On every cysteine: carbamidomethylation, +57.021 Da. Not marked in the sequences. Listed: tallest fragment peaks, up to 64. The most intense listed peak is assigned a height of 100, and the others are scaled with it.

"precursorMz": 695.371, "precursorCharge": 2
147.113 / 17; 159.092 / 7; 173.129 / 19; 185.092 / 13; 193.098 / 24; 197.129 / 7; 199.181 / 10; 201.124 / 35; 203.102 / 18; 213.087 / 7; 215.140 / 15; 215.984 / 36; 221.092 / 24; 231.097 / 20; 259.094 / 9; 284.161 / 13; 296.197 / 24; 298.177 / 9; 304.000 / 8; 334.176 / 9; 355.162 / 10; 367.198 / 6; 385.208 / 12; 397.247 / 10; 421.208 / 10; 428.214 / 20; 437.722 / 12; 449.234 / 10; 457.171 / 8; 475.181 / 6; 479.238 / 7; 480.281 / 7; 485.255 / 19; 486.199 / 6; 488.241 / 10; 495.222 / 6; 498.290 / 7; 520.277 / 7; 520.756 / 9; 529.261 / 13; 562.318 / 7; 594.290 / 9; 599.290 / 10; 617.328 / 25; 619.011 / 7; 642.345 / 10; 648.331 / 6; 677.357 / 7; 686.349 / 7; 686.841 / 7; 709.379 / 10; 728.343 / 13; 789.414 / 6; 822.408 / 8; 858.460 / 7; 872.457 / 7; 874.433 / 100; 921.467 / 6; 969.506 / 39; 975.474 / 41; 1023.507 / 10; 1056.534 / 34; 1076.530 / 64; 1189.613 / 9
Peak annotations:
y1	147.113
y4	520.277
y5	648.331
y7	874.433
y7++	437.722
y8	975.474
y8++	488.241
y9	1076.530
y10	1189.613
b2	201.124
y8-H2O++	479.238
b3-H2O	296.197
b4-H2O	397.247
b5-H2O	498.290
a2	173.129
internal PEQ	355.162
internal PEQM	486.199
internal PEQMI	599.290
Likeliest peptide: LSITTPEQMIEK
Probability: 0.99
Elemental formula: C60H104N14O21S
Calculated monoisotopic mass: 1388.7221 Da
Intensity explained: 41%
Species: Bos taurus
Peptide ends: one end was not made by the enzyme
Stretches of unproven order: L1-S2, P6-E7, M9-E11

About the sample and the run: The sample was obtained from Bos taurus. Recorded for this sample: material: testes parenchyma. Peptides were produced with trypsin as the protease. These are HCD spectra acquired on Q Exactive.